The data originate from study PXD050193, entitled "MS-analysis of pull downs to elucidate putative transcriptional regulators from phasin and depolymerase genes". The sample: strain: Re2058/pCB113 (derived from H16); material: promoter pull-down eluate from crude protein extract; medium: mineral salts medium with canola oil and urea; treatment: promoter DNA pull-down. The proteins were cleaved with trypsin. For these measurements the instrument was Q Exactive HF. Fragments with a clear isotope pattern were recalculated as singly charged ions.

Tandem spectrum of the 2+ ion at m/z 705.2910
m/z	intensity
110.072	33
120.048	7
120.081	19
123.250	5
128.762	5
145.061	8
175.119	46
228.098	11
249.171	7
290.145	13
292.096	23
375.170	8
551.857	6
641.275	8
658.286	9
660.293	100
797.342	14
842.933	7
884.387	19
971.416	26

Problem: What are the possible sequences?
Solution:
1. SGM[+15.9949]FSSHPGSEDR, 0.99

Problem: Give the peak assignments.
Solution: 110.072 [immonium H] | 120.081 [immonium F] | 145.061 [b2] | 175.119 [y1] | 228.098 [b3-CH4SO] | 290.145 [y2] | 292.096 [b3] | 660.293 [y6] | 884.387 [y8] | 971.416 [y9]

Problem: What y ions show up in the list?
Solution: y1, y2, y6, y8 and y9.